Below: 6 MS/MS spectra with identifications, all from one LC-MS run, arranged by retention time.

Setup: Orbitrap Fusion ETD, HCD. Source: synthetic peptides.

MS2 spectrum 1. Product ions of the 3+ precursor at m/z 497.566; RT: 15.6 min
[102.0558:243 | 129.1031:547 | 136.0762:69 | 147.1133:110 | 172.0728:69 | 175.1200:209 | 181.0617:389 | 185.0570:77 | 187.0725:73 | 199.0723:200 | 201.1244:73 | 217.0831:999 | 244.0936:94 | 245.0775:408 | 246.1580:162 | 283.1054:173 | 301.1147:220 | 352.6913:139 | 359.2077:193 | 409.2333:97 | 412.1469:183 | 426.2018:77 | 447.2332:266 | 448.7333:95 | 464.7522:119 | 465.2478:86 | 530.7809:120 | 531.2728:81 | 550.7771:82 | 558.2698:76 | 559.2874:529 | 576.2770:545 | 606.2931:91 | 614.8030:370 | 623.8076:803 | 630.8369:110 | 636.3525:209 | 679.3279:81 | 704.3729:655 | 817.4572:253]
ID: DEEGNEIKESNAR
Reliability: 0.99
Matched peaks:
[102.0558:243 = imm E | 129.1031:547 = none | 136.0762:69 = none | 147.1133:110 = none | 172.0728:69 = GN internal | 175.1200:209 = y1 | 181.0617:389 = none | 185.0570:77 = none | 187.0725:73 = EG internal | 199.0723:200 = none | 201.1244:73 = none | 217.0831:999 = a2 | 244.0936:94 = NE internal | 245.0775:408 = b2 | 246.1580:162 = y2 | 283.1054:173 = EGN-H2O internal | 301.1147:220 = EGN internal | 352.6913:139 = y6^2+ | 359.2077:193 = none | 409.2333:97 = y7^2+ | 412.1469:183 = none | 426.2018:77 = none | 447.2332:266 = y4 | 448.7333:95 = none | 464.7522:119 = y8-H2O^2+ | 465.2478:86 = y8-H2O^2+ M+1 | 530.7809:120 = y9^2+ | 531.2728:81 = none | 550.7771:82 = y10-NH3^2+ | 558.2698:76 = y5-H2O | 559.2874:529 = y10^2+ | 576.2770:545 = y5 | 606.2931:91 = none | 614.8030:370 = y11-H2O^2+ | 623.8076:803 = y11^2+ | 630.8369:110 = none | 636.3525:209 = none | 679.3279:81 = y12-H2O^2+ | 704.3729:655 = y6 | 817.4572:253 = y7]

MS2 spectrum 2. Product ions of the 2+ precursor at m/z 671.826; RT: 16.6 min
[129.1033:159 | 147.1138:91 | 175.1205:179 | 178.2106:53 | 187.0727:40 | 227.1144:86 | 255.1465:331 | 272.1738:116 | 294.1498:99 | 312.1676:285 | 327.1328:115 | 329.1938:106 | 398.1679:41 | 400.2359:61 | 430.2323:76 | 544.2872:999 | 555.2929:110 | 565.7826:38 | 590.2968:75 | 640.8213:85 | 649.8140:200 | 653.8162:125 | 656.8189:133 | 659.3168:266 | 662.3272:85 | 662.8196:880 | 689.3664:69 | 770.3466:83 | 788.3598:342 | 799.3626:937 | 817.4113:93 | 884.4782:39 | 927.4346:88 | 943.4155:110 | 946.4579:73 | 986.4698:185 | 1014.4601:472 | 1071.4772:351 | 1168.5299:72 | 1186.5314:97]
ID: (-17.03)-QTVSREDGSAGPR
Reliability: 0.99
Matched peaks:
[129.1033:159 = none | 147.1138:91 = none | 175.1205:179 = y1 | 178.2106:53 = none | 187.0727:40 = none | 227.1144:86 = none | 255.1465:331 = y2-NH3 | 272.1738:116 = y2 | 294.1498:99 = b3-H2O | 312.1676:285 = none | 327.1328:115 = none | 329.1938:106 = y3 | 398.1679:41 = none | 400.2359:61 = y4 | 430.2323:76 = none | 544.2872:999 = y6 | 555.2929:110 = b5 | 565.7826:38 = y11^2+ | 590.2968:75 = none | 640.8213:85 = none | 649.8140:200 = none | 653.8162:125 = none | 656.8189:133 = none | 659.3168:266 = y7 | 662.3272:85 = none | 662.8196:880 = precursor-H2O^2+ | 689.3664:69 = none | 770.3466:83 = y8-H2O | 788.3598:342 = y8 | 799.3626:937 = b7 | 817.4113:93 = none | 884.4782:39 = none | 927.4346:88 = y9-NH3 | 943.4155:110 = b9 | 946.4579:73 = none | 986.4698:185 = a10 | 1014.4601:472 = b10 | 1071.4772:351 = b11 | 1168.5299:72 = b12 | 1186.5314:97 = none]

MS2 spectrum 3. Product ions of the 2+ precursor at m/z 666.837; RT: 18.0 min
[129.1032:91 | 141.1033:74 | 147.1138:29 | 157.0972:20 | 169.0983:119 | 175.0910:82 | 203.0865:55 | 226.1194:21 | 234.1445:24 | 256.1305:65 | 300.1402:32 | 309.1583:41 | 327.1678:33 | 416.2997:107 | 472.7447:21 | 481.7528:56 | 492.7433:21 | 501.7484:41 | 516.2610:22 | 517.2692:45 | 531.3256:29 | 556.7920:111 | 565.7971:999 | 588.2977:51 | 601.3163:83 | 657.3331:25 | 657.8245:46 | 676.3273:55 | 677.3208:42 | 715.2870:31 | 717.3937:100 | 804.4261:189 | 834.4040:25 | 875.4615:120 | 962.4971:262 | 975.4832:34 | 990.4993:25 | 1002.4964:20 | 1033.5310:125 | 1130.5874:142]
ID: MAPASASGEDLRK
Reliability: 0.99
Matched peaks:
[129.1032:91 = y1-H2O | 141.1033:74 = AP-CO internal | 147.1138:29 = y1 | 157.0972:20 = none | 169.0983:119 = AP internal | 175.0910:82 = a2 | 203.0865:55 = b2 | 226.1194:21 = none | 234.1445:24 = none | 256.1305:65 = PAS internal | 300.1402:32 = b3 | 309.1583:41 = none | 327.1678:33 = APAS internal | 416.2997:107 = y3 | 472.7447:21 = y9-H2O^2+ | 481.7528:56 = y9^2+ | 492.7433:21 = none | 501.7484:41 = none | 516.2610:22 = none | 517.2692:45 = y10^2+ | 531.3256:29 = y4 | 556.7920:111 = y11-H2O^2+ | 565.7971:999 = y11^2+ | 588.2977:51 = none | 601.3163:83 = y12^2+ | 657.3331:25 = none | 657.8245:46 = precursor-H2O^2+ | 676.3273:55 = none | 677.3208:42 = none | 715.2870:31 = none | 717.3937:100 = y6 | 804.4261:189 = y7 | 834.4040:25 = none | 875.4615:120 = y8 | 962.4971:262 = y9 | 975.4832:34 = none | 990.4993:25 = none | 1002.4964:20 = none | 1033.5310:125 = y10 | 1130.5874:142 = y11]

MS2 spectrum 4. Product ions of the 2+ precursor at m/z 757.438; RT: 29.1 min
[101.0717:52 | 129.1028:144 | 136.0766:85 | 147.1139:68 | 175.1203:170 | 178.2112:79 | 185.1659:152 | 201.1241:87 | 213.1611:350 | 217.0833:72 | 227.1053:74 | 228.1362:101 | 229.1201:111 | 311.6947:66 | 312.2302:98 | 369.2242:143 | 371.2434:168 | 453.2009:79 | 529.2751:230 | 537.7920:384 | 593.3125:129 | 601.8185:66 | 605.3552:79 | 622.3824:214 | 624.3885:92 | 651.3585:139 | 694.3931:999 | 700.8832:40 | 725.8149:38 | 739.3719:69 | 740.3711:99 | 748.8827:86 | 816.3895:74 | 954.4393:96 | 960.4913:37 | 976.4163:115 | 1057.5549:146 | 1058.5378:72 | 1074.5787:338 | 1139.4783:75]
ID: IVVQPPEEPRPPR
Reliability: 0.90
Matched peaks:
[101.0717:52 = imm Q | 129.1028:144 = none | 136.0766:85 = none | 147.1139:68 = none | 175.1203:170 = y1 | 178.2112:79 = none | 185.1659:152 = a2 | 201.1241:87 = none | 213.1611:350 = b2 | 217.0833:72 = none | 227.1053:74 = PE internal | 228.1362:101 = VQ internal | 229.1201:111 = none | 311.6947:66 = none | 312.2302:98 = b3 | 369.2242:143 = y3 | 371.2434:168 = none | 453.2009:79 = PPEE internal | 529.2751:230 = y9-NH3^2+ | 537.7920:384 = y9^2+ | 593.3125:129 = y10-NH3^2+ | 601.8185:66 = y10^2+ | 605.3552:79 = y5-NH3 | 622.3824:214 = y5 | 624.3885:92 = none | 651.3585:139 = y11^2+ | 694.3931:999 = none | 700.8832:40 = y12^2+ | 725.8149:38 = none | 739.3719:69 = none | 740.3711:99 = none | 748.8827:86 = none | 816.3895:74 = none | 954.4393:96 = none | 960.4913:37 = y8-NH3 | 976.4163:115 = none | 1057.5549:146 = y9-NH3 | 1058.5378:72 = none | 1074.5787:338 = y9 | 1139.4783:75 = none]

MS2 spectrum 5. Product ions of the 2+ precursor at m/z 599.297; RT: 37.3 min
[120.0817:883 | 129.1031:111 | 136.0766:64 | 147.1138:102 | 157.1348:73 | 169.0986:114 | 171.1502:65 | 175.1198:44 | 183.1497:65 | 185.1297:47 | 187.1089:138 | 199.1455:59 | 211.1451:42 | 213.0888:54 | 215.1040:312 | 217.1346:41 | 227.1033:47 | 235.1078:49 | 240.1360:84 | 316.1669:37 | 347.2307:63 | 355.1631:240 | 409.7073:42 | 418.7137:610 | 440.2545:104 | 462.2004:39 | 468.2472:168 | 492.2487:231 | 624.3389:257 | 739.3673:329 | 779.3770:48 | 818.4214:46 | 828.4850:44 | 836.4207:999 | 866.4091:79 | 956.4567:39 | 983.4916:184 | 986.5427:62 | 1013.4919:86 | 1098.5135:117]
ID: VDFPDGGYSLK
Reliability: 0.99
Matched peaks:
[120.0817:883 = imm F | 129.1031:111 = y1-H2O | 136.0766:64 = imm Y | 147.1138:102 = y1 | 157.1348:73 = none | 169.0986:114 = none | 171.1502:65 = none | 175.1198:44 = none | 183.1497:65 = none | 185.1297:47 = none | 187.1089:138 = a2 | 199.1455:59 = none | 211.1451:42 = none | 213.0888:54 = PD internal | 215.1040:312 = b2 | 217.1346:41 = none | 227.1033:47 = none | 235.1078:49 = none | 240.1360:84 = none | 316.1669:37 = none | 347.2307:63 = y3 | 355.1631:240 = none | 409.7073:42 = y8-H2O^2+ | 418.7137:610 = y8^2+ | 440.2545:104 = none | 462.2004:39 = none | 468.2472:168 = none | 492.2487:231 = y9^2+ | 624.3389:257 = y6 | 739.3673:329 = y7 | 779.3770:48 = none | 818.4214:46 = none | 828.4850:44 = none | 836.4207:999 = y8 | 866.4091:79 = none | 956.4567:39 = none | 983.4916:184 = y9 | 986.5427:62 = none | 1013.4919:86 = none | 1098.5135:117 = y10]

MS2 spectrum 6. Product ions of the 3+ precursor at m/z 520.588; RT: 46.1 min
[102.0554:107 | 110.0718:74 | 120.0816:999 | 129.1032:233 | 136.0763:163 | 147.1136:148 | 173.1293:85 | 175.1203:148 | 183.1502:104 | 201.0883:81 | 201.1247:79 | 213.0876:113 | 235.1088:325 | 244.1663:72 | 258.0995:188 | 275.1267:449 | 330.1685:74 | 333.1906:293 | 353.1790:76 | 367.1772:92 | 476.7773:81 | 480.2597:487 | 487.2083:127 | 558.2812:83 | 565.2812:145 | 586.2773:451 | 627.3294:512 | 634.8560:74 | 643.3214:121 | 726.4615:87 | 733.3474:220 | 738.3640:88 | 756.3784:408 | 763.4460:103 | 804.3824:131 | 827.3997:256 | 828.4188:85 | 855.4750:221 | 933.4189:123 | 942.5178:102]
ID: HHPDVFAEFFSAR
Reliability: 0.99
Matched peaks:
[102.0554:107 = imm E | 110.0718:74 = imm H | 120.0816:999 = imm F | 129.1032:233 = none | 136.0763:163 = none | 147.1136:148 = none | 173.1293:85 = none | 175.1203:148 = y1 | 183.1502:104 = none | 201.0883:81 = AE internal | 201.1247:79 = none | 213.0876:113 = PD internal | 235.1088:325 = FS internal | 244.1663:72 = none | 258.0995:188 = none | 275.1267:449 = b2 | 330.1685:74 = none | 333.1906:293 = y3 | 353.1790:76 = none | 367.1772:92 = b6^2+ | 476.7773:81 = none | 480.2597:487 = y4 | 487.2083:127 = b4 | 558.2812:83 = a5 | 565.2812:145 = none | 586.2773:451 = b5 | 627.3294:512 = y5 | 634.8560:74 = none | 643.3214:121 = y11^2+ | 726.4615:87 = none | 733.3474:220 = b6 | 738.3640:88 = y6-H2O | 756.3784:408 = y6 | 763.4460:103 = none | 804.3824:131 = b7 | 827.3997:256 = none | 828.4188:85 = none | 855.4750:221 = none | 933.4189:123 = none | 942.5178:102 = none]